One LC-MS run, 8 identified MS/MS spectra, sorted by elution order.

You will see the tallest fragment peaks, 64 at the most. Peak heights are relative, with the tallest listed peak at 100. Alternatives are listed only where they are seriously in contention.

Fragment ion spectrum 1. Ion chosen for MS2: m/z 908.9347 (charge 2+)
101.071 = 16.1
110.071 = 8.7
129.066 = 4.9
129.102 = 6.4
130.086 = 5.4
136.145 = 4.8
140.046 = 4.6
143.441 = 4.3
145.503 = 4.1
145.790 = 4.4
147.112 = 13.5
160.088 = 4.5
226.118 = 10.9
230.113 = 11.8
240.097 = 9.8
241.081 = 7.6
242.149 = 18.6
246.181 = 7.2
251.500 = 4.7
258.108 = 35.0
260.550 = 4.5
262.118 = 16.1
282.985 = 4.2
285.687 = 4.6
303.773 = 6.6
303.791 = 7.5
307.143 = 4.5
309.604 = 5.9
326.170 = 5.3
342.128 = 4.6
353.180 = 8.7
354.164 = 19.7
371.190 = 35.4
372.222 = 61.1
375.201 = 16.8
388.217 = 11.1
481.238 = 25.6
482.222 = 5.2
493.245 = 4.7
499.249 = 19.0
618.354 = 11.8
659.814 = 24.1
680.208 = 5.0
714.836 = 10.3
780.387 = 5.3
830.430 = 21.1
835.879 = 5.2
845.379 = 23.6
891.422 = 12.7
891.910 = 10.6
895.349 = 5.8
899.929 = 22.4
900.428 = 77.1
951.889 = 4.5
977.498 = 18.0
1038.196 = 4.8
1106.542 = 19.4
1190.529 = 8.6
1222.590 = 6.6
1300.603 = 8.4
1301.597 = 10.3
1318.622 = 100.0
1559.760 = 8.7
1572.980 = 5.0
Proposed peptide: QELQPDEFPDRSEVK
Confidence in the match: almost certain
Not ruled out: -
PTMs: none
Measured neutral mass: 1815.855 Da
Peak assignments:
ion	m/z
a1	101.071
y1-H2O	129.102
y1-NH3	130.086
y1	147.112
int(QP)	226.118
a2	230.113
b2-H2O	240.097
b2-NH3	241.081
int(LQ)	242.149
y2	246.181
b2	258.108
int(PDE)	342.128
b3-H2O	353.180
b3-NH3	354.164
b3	371.190
b4-H2O	481.238
b4-NH3	482.222
b4	499.249
y5	618.354
y11^2+	659.814
y12-H2O^2+	714.836
y13^2+	780.387
y7	830.430
b14^2+	835.879
p-H2O^2+	899.929
p-NH3^2+	900.428
y8	977.498
y9	1106.542
y11-H2O	1300.603
y11-NH3	1301.597
y11	1318.622
y13	1559.760

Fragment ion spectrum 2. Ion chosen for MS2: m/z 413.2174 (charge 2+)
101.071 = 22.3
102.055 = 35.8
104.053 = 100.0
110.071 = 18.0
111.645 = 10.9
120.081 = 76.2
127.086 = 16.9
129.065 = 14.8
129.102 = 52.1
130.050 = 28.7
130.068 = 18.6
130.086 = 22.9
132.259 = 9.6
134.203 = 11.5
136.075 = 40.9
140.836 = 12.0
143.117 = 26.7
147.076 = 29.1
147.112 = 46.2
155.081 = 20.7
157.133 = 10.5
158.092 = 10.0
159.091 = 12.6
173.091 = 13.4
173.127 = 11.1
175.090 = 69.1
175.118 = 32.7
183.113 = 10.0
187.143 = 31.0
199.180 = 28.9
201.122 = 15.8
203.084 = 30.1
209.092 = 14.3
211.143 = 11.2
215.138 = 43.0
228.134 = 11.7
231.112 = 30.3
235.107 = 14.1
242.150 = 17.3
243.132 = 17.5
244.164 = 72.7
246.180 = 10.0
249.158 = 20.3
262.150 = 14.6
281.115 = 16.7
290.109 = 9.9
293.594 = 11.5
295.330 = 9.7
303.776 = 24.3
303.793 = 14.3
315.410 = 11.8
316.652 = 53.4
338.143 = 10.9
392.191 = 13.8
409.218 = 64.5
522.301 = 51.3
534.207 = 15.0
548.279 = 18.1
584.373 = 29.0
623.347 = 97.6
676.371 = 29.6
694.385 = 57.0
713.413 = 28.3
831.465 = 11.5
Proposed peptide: MATLFSR
Confidence in the match: almost certain
Not ruled out: -
PTMs: none
Measured neutral mass: 824.420 Da
Peak assignments:
ion	m/z
imm(M)	104.053
imm(F)	120.081
y1-NH3	158.092
a2	175.090
y1	175.118
b2	203.084
y2	262.150
y3-NH3	392.191
y3	409.218
y4	522.301
y5	623.347
y6-H2O	676.371
y6	694.385

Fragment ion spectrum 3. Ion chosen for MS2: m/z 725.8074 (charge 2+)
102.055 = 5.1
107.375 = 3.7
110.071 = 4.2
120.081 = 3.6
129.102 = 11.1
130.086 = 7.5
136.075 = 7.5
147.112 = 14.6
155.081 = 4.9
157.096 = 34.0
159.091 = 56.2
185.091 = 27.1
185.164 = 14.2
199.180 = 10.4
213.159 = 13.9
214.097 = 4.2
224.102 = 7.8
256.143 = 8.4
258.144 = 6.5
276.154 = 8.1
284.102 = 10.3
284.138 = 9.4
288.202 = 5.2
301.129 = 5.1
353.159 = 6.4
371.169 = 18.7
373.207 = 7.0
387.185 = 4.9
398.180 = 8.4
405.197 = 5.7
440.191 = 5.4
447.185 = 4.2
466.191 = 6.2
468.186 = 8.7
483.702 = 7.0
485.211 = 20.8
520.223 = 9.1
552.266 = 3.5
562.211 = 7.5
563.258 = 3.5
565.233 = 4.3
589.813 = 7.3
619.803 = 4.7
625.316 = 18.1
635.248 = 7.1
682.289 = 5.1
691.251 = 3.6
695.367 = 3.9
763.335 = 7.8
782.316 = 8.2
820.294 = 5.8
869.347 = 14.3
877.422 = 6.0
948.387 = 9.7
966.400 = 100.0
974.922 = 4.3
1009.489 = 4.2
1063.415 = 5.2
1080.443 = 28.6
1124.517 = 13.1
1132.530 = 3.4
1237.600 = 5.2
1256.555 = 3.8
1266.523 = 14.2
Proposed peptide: SPWNPSFDDEEK
Confidence in the match: almost certain
Not ruled out: -
PTMs: none
Measured neutral mass: 1449.600 Da
Peak assignments:
ion	m/z
imm(E)	102.055
imm(F)	120.081
y1-H2O	129.102
y1-NH3	130.086
y1	147.112
a2	157.096
imm(W)	159.091
b2	185.091
int(PW-CO)	256.143
y2-H2O	258.144
y2	276.154
int(PW)	284.138
int(WN)	301.129
b3-H2O	353.159
b3	371.169
y3-H2O	387.185
int(PWN)	398.180
y3	405.197
int(PSFD)	447.185
b4-NH3	468.186
y8^2+	483.702
b4	485.211
y4	520.223
int(PSFDD)	562.211
b5-NH3	565.233
y5	635.248
y11^2+	682.289
int(PSFDDE)	691.251
y6	782.316
y7	869.347
y8-H2O	948.387
y8	966.400
y9-NH3	1063.415
y9	1080.443
y10	1266.523

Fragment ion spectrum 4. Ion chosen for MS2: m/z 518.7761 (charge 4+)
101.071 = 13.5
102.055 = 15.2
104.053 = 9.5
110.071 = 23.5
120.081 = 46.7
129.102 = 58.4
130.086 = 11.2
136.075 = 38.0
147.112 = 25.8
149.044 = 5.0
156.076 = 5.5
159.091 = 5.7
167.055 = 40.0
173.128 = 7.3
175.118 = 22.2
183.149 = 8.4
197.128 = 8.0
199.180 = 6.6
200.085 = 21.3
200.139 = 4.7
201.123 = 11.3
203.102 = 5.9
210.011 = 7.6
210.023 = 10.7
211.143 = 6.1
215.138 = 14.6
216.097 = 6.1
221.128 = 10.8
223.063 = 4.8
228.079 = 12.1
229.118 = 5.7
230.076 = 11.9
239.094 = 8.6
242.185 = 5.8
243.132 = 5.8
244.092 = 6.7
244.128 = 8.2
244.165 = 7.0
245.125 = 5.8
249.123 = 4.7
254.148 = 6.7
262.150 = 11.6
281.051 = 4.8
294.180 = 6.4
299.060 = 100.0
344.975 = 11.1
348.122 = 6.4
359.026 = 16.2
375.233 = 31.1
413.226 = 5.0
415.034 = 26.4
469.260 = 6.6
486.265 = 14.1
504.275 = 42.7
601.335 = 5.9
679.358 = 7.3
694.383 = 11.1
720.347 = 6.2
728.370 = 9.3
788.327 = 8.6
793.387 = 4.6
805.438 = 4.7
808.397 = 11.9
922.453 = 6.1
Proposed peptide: LKEEIDQLKEDNIELSR
Confidence in the match: highly likely
Not ruled out: -
PTMs: none
Measured neutral mass: 2071.075 Da
Peak assignments:
ion	m/z
imm(Q)	101.071
imm(E)	102.055
y1	175.118
b2	242.185
y4-NH3^2+	244.128
y2-NH3	245.125
y2	262.150
y3	375.233
y4-H2O	486.265
y4	504.275

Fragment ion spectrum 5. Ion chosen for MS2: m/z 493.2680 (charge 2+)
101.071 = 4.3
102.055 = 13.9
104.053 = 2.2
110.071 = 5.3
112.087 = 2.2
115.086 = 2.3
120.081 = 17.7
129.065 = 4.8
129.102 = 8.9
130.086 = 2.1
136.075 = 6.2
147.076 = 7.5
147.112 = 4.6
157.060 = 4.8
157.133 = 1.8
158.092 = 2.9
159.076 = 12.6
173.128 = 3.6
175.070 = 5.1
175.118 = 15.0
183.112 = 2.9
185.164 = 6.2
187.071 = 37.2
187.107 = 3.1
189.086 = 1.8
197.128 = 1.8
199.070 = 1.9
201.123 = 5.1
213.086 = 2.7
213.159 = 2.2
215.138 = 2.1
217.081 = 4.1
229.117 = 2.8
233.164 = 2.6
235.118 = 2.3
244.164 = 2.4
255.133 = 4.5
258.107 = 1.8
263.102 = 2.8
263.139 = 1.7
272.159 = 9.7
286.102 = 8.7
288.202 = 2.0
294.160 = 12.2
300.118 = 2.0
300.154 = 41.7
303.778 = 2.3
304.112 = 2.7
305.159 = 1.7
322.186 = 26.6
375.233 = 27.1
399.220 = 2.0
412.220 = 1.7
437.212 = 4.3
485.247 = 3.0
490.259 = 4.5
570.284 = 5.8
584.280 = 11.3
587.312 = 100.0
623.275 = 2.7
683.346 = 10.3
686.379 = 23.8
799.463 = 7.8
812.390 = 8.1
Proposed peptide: DALVPDSLR
Confidence in the match: almost certain
Not ruled out: -
PTMs: none
Measured neutral mass: 984.521 Da
Peak assignments:
ion	m/z
imm(R-NH3)	112.087
y1-NH3	158.092
a2	159.076
int(SL-CO)	173.128
y1	175.118
int(SL-H2O)	183.112
int(LV-CO)	185.164
b2	187.071
int(VP)	197.128
int(SL)	201.123
int(PD)	213.086
int(LV)	213.159
a3	272.159
y2	288.202
y5^2+	294.160
int(PDS)	300.118
b3	300.154
y3	375.233
b4	399.220
y4	490.259
y5-NH3	570.284
y5	587.312
y6	686.379
y7	799.463

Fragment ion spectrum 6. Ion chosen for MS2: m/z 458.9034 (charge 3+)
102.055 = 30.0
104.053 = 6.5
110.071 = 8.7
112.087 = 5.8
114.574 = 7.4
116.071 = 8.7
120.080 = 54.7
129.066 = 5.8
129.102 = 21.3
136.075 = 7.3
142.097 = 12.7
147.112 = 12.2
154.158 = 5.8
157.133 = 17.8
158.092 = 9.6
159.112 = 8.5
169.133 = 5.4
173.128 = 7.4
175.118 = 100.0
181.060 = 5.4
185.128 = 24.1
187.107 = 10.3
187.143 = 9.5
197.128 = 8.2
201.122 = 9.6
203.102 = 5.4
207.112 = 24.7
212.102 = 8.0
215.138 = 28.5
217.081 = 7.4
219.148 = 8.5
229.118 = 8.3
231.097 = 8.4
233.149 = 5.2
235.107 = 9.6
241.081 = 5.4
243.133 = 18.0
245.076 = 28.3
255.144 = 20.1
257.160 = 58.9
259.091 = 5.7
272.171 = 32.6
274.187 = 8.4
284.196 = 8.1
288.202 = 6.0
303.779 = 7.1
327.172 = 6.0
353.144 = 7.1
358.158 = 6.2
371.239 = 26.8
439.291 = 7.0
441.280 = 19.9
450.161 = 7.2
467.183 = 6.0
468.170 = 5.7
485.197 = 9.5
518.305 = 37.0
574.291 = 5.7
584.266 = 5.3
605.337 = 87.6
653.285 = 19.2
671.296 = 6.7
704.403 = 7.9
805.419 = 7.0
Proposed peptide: NPDGTVSVSFVPR
Confidence in the match: almost certain
Not ruled out: -
PTMs: none
Measured neutral mass: 1373.688 Da
Peak assignments:
ion	m/z
imm(R-NH3)	112.087
imm(F)	120.080
y1-NH3	158.092
int(VS-CO)	159.112
int(VP-CO)	169.133
int(TV-CO)	173.128
y1	175.118
int(VS)	187.107
int(VP)	197.128
int(TV)	201.122
int(SF-CO)	207.112
b2	212.102
int(SF)	235.107
y2-NH3	255.144
y2	272.171
y3	371.239
b5-H2O	467.183
b5-NH3	468.170
b5	485.197
y4	518.305
b6	584.266
y5	605.337
b7-H2O	653.285
b7	671.296
y6	704.403

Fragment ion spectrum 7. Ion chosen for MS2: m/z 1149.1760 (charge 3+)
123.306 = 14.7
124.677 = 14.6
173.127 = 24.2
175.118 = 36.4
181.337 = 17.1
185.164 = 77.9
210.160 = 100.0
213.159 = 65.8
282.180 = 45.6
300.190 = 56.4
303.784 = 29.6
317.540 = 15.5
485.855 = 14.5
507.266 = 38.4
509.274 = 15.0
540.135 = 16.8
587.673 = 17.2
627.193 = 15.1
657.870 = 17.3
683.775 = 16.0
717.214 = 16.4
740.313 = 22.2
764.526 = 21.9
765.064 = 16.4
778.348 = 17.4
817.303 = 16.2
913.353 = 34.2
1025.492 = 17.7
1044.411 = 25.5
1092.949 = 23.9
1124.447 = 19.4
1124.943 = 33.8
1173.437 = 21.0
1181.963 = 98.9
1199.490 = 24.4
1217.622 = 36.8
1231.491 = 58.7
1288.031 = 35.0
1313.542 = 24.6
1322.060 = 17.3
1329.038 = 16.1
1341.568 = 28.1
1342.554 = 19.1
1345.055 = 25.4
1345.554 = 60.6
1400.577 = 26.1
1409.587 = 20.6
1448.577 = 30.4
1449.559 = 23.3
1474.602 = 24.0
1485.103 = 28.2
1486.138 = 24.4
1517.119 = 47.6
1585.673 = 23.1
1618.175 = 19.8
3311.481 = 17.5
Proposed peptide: LVSLSEQNLVDC(+57.02)STSYGNHGC(+57.02)QGGLM(+15.99)DNAFR
Confidence in the match: highly likely
Not ruled out: -
PTMs: carbamidomethylation on C12, carbamidomethylation on C21 and oxidation on M26
Measured neutral mass: 3444.506 Da
Peak assignments:
ion	m/z
y1	175.118
a2	185.164
b2	213.159
b3-H2O	282.180
b3	300.190
y4	507.266
y20^2+	1124.447
y20^2+ isotope	1124.943
y21-NH3^2+	1173.437
y21^2+	1181.963
y22-CH4SO^2+	1199.490
y22^2+	1231.491
y23^2+	1288.031
y12	1341.568
y24^2+	1345.055
y24^2+ isotope	1345.554
y25-NH3^2+	1400.577
y27^2+	1517.119

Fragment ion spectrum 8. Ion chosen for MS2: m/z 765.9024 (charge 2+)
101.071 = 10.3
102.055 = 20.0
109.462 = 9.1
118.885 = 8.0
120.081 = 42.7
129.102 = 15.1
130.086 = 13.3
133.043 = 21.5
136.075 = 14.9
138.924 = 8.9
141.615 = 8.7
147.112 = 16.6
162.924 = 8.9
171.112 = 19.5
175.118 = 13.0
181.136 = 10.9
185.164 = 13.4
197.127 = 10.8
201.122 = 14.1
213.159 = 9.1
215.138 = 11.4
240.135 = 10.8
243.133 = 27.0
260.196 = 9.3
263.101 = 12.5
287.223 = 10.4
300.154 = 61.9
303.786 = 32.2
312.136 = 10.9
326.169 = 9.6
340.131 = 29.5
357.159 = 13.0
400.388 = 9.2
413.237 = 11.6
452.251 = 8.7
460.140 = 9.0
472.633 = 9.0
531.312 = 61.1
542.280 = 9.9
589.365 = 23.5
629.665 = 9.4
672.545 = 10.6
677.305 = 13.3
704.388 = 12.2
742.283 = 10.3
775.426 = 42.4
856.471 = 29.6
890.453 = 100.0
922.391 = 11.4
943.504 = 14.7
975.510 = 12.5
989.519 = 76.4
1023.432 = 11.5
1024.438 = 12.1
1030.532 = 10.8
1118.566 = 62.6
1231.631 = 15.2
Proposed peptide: LGELEVDADSLTLR
Confidence in the match: almost certain
Not ruled out: -
PTMs: none
Measured neutral mass: 1529.790 Da
Peak assignments:
ion	m/z
imm(E)	102.055
b2	171.112
y1	175.118
b3	300.154
b4	413.237
b5	542.280
y5	589.365
y6	704.388
y7	775.426
y8	890.453
y9	989.519
y10	1118.566

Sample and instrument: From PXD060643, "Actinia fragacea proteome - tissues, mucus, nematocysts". The sample was prepared from Actinia fragacea. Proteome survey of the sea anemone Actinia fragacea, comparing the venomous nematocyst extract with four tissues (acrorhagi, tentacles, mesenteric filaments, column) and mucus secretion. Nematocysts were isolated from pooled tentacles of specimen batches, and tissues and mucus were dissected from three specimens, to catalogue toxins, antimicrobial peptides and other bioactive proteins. Experimental condition: extract: SDT buffer protein extract, trypsin digest. The proteins underwent trypsin digestion. Instrument and fragmentation method: Q Exactive HF, HCD.